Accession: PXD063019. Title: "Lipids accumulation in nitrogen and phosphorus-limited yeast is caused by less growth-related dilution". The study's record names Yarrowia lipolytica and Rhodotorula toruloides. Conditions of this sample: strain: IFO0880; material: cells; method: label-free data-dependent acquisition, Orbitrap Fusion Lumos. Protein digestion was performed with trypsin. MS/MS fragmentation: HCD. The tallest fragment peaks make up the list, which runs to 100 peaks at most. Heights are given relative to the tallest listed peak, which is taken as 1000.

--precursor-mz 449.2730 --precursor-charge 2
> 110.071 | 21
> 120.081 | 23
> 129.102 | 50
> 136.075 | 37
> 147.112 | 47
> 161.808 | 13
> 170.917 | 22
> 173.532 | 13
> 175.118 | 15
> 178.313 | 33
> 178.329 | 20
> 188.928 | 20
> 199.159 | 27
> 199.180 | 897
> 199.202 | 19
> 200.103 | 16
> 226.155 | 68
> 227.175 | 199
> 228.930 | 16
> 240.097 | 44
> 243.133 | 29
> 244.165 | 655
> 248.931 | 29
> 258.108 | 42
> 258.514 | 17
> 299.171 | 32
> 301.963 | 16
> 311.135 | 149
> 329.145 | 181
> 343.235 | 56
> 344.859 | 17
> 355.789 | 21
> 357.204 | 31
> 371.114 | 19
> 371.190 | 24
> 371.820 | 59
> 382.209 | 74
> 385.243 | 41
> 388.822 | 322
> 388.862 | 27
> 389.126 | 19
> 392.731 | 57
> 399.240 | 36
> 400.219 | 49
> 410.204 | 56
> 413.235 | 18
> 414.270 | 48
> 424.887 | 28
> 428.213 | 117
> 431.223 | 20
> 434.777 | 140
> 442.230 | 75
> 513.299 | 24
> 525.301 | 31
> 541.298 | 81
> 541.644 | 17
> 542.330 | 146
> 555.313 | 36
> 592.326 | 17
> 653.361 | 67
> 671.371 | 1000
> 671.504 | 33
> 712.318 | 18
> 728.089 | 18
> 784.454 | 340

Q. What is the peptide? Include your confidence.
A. IIEQAVPK (confident, 99%)

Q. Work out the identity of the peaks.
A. 671.371 -> y6, 199.180 -> a2, 244.165 -> y2, 784.454 -> y7, 227.175 -> b2, 329.145 -> int(EQA), 311.135 -> int(EQA-H2O), 542.330 -> y5, 428.213 -> int(EQAV), 442.230 -> int(IEQA), 226.155 -> y2-H2O, 653.361 -> y6-H2O, 392.731 -> y7^2, 343.235 -> y3, 129.102 -> y1-H2O, 414.270 -> y4, 147.112 -> y1, 240.097 -> int(EQ-H2O), 258.108 -> int(EQ), 555.313 -> b5, 299.171 -> int(QAV), 525.301 -> y5-NH3, 243.133 -> int(IE), 371.190 -> int(IEQ), 200.103 -> int(QA)

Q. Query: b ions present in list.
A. b2 and b5.